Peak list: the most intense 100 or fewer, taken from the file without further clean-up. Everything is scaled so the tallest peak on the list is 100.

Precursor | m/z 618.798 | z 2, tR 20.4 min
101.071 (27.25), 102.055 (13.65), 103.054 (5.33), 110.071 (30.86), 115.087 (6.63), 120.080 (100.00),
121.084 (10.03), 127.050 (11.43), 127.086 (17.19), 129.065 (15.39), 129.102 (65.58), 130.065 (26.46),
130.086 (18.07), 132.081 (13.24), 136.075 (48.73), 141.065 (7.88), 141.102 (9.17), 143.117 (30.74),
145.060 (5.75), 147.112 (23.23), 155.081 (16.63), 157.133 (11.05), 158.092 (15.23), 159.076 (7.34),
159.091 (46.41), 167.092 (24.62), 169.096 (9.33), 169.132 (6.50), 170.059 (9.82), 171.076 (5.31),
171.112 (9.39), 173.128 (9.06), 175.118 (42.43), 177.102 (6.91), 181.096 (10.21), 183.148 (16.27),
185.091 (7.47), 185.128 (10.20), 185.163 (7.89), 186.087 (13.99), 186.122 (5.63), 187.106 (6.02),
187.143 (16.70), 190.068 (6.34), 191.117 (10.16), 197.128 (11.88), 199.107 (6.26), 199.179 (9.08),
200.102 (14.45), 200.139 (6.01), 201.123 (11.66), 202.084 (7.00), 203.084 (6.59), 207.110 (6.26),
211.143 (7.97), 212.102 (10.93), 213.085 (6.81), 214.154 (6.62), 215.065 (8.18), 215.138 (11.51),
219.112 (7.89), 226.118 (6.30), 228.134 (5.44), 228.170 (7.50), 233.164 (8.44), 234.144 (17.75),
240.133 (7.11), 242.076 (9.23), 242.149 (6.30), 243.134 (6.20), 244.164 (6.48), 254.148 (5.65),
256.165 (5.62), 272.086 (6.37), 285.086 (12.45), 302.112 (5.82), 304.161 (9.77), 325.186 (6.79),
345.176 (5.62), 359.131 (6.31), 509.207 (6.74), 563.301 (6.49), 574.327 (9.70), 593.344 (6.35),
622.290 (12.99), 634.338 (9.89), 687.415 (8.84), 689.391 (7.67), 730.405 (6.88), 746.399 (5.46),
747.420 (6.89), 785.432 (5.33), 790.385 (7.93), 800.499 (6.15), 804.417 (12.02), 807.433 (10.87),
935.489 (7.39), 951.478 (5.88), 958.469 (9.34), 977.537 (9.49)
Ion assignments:
129.102  y1-H2O
159.091  immonium W
147.112  y1
130.086  y1-NH3
234.144  y2
102.055  immonium E
634.338  y6
935.489  y9
747.420  y7
563.301  y5
359.131  b3
302.112  b2
345.176  y3-H2O
Proposed peptide: WDGMLASLESK
Match probability: 0.90
Cleavages seen: 7 of 10; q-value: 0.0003; Order not fixed by the main ion series: W1-D2, S7-E9

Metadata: The peptides come from proteins digested with trypsin. Mass spectrometer: Q Exactive HF. Fragmentation method: HCD.